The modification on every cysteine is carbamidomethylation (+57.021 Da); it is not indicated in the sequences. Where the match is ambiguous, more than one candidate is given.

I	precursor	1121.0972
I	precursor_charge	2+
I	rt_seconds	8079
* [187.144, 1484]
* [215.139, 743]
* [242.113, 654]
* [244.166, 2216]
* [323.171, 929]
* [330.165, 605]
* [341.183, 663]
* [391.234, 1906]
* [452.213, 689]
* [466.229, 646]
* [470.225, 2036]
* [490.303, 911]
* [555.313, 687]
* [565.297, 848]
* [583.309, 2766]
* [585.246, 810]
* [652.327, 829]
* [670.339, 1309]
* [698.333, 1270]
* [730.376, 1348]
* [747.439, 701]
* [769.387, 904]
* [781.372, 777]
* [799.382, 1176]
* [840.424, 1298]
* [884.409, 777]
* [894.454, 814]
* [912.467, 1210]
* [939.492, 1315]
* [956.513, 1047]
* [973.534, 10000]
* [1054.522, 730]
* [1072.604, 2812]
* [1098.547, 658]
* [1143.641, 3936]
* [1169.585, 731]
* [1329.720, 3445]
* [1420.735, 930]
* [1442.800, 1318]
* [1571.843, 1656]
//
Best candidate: TIDPGSVELWAVPEGSIVFPK
ID confidence: 98%
Could also be: none close
Mods: none; Monoisotopic mass: 2240.1729 Da; Bond coverage: 12 of 20; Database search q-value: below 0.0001; Protein: Nicotinate phosphoribosyltransferase (NEMVEDRAFT_v1g89511, A7RQ43); Neutral mass: 2240.180 Da
Fragment annotation: 973.534 = y9, 1143.641 = y11, 1329.720 = y12, 1072.604 = y10, 583.309 = internal PGSVEL, 244.166 = y2, 470.225 = internal PGSVE, 391.234 = y3, 1571.843 = y14, 187.144 = a2, 1442.800 = y13, 670.339 = b7, 912.467 = b9, 799.382 = b8, 956.513 = y18^2, 490.303 = y4, 652.327 = b7-18, 894.454 = b9-18, 781.372 = b8-18, 215.139 = b2, 1169.585 = b11, 747.439 = y7, 341.183 = internal PGSV, 1098.547 = b10, 242.113 = internal PGS, 466.229 = b5-18, 330.165 = b3

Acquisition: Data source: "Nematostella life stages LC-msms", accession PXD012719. Source organism: Nematostella vectensis. The enzyme used for digestion was trypsin. Run on Q Exactive, fragmented with HCD.